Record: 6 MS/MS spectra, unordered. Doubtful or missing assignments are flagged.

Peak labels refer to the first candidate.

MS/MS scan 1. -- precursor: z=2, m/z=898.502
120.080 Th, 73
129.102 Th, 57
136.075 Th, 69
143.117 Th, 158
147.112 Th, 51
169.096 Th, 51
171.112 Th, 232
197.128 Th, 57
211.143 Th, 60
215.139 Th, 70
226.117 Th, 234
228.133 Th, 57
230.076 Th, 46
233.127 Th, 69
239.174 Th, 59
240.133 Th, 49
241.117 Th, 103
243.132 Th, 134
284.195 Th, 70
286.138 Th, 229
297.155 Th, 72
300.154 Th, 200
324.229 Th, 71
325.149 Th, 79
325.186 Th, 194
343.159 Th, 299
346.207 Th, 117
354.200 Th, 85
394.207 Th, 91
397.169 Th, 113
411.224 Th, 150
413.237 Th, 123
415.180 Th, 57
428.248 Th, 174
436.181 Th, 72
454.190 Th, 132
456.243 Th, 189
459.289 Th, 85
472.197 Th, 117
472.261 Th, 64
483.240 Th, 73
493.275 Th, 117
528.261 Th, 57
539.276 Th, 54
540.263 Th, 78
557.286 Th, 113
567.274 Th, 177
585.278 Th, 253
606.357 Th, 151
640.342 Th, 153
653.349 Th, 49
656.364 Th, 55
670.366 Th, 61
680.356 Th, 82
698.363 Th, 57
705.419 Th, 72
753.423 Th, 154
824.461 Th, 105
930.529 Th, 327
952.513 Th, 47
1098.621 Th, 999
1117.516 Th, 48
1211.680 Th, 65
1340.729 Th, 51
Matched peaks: none made
Putative peptide: unknown

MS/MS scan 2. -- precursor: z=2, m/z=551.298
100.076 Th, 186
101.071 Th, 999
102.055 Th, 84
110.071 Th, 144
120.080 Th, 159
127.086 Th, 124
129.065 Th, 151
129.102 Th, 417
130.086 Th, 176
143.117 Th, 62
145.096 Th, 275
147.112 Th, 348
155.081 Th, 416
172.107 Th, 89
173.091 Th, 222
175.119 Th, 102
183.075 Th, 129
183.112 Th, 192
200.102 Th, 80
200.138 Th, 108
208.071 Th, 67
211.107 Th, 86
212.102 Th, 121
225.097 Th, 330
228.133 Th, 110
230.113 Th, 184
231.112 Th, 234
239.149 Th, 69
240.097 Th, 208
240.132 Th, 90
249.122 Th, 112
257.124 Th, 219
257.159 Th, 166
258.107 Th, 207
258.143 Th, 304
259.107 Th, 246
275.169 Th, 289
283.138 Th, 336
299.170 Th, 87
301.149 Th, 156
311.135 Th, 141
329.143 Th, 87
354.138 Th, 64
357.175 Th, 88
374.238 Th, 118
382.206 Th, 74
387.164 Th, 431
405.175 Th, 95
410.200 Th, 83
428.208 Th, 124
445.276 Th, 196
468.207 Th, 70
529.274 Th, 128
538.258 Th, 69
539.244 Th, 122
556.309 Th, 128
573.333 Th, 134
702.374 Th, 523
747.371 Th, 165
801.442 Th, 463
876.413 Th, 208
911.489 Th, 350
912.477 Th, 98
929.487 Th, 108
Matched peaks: 147.11 is y1, 275.17 is y2, 374.24 is y3, 445.28 is y4, 573.33 is y5, 702.37 is y6, 801.44 is y7, 173.09 is b2, 301.15 is b3, 129.10 is y1-H2O, 130.09 is y1-NH3, 257.16 is y2-H2O, 258.14 is y2-NH3, 556.31 is y5-NH3, 911.49 is y8-H2O, 912.48 is y8-NH3, 155.08 is b2-H2O, 283.14 is b3-H2O, 382.21 is b4-H2O, 145.10 is a2, 299.17 is internal-QAV, 311.14 is internal-EQA-H2O, 329.14 is internal-EQA, 357.18 is internal-QVE, 428.21 is internal-VEQA, 101.07 is Imm-Q, 102.06 is Imm-E
Putative peptide: ATQVEQAVQK, high
PTMs: none
Formula: C46H80N14O17
Intensity explained: 56%

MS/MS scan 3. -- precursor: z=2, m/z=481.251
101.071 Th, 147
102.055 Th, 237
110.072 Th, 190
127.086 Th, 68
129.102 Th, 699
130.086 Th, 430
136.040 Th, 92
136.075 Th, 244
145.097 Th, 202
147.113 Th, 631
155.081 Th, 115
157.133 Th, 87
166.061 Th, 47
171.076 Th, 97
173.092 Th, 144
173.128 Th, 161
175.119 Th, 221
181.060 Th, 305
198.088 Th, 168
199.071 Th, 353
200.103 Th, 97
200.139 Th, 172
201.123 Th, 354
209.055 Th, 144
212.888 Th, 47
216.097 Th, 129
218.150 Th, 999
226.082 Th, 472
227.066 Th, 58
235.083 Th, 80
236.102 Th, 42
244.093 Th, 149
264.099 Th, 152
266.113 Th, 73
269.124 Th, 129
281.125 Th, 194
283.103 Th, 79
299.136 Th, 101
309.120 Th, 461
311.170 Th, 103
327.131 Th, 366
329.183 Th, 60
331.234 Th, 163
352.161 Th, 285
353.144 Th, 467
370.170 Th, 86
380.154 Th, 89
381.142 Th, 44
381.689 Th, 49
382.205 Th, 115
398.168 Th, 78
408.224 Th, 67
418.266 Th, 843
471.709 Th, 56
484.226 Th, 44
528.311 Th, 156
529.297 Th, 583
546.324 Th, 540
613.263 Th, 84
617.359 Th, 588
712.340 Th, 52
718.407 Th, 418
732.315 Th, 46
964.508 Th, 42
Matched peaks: 147.11 is y1, 218.15 is y2, 331.23 is y3, 418.27 is y4, 546.32 is y5, 617.36 is y6, 718.41 is y7, 244.09 is b2, 129.10 is y1-H2O, 130.09 is y1-NH3, 200.14 is y2-H2O, 201.12 is y2-NH3, 528.31 is y5-H2O, 529.30 is y5-NH3, 226.08 is b2-H2O, 227.07 is b2-NH3, 327.13 is b3-H2O, 398.17 is b4-H2O, 613.26 is b6-H2O, 102.06 is a1, 216.10 is a2, 145.10 is internal-TA-CO, 155.08 is internal-TA-H2O, 173.09 is internal-TA, 200.10 is internal-AQ, 311.17 is internal-QSI-H2O, 329.18 is internal-QSI, 101.07 is Imm-Q
Putative peptide: ENTAQSIAK, high
PTMs: none
Formula: C39H68N12O16
Intensity explained: 64%

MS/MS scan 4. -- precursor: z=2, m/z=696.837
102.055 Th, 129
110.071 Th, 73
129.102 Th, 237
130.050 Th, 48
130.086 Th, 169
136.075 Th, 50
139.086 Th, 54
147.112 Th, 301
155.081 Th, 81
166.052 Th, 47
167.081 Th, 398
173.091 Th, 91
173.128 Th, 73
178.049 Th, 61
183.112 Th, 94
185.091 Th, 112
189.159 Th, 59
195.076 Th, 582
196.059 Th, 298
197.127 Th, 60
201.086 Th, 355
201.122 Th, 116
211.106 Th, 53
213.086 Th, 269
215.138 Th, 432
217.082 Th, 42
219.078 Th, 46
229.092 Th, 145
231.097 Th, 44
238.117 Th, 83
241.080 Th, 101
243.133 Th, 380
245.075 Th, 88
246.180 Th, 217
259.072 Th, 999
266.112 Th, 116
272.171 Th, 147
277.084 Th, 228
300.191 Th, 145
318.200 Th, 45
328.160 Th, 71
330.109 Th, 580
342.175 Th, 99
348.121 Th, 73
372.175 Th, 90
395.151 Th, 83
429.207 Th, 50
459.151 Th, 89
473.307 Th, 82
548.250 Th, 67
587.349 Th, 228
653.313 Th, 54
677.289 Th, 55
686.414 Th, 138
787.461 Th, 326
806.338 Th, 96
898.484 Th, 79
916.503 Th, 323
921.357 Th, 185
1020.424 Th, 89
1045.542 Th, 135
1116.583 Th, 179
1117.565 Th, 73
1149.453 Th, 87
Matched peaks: none made
Putative peptide: not identified

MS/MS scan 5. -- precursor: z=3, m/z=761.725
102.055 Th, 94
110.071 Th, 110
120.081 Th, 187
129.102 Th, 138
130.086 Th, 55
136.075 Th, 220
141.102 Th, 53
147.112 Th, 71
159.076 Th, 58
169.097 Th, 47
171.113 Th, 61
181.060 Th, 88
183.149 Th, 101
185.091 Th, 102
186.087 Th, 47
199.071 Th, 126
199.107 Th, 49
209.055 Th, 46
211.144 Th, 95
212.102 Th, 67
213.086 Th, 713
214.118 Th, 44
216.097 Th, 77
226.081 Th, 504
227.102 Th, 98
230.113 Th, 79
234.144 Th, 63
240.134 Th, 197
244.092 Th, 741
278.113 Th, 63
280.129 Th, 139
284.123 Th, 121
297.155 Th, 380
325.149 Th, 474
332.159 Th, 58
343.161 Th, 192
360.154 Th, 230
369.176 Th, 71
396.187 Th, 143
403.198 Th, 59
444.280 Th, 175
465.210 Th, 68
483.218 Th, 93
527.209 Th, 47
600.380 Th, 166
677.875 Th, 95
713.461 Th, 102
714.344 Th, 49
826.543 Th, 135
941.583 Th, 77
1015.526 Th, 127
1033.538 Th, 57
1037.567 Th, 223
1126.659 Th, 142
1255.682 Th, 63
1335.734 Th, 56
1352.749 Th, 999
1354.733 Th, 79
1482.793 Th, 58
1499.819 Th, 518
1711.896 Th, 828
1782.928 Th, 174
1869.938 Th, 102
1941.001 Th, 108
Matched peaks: none made
Putative peptide: not identified

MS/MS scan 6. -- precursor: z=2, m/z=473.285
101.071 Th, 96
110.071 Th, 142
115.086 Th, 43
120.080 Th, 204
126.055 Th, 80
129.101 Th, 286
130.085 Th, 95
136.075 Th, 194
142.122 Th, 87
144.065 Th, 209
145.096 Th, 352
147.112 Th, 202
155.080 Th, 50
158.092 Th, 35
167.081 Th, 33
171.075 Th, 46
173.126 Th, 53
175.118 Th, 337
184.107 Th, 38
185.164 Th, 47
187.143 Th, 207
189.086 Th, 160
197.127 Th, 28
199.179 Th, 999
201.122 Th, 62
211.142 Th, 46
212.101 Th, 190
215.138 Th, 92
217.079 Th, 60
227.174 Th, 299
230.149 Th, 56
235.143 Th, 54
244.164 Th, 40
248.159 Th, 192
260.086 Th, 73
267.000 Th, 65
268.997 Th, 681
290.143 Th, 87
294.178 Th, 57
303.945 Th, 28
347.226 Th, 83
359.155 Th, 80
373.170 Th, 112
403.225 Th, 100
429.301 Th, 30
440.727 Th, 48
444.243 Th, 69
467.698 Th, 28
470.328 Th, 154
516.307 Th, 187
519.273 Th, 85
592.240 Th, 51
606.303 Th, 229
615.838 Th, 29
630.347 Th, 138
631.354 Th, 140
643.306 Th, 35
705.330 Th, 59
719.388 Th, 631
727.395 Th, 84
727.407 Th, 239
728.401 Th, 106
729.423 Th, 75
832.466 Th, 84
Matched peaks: 147.11 is y1, 248.16 is y2, 347.23 is y3, 519.27 is y5, 606.30 is y6, 719.39 is y7, 832.47 is y8, 227.17 is b2, 129.10 is y1-H2O, 130.09 is y1-NH3, 230.15 is y2-H2O, 444.24 is y4-H2O, 199.18 is a2, 260.09 is internal-SGD, 359.16 is internal-SGDV, 373.17 is internal-LSGD
Putative peptide: IILSGDVTK, high
PTMs: none
Formula: C42H76N10O14
Intensity explained: 40%

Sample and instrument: The proteins were cleaved with trypsin. The mass spectrometer was Q Exactive. Fragment m/z values are singly charged equivalents where a charge could be assigned, and as recorded otherwise.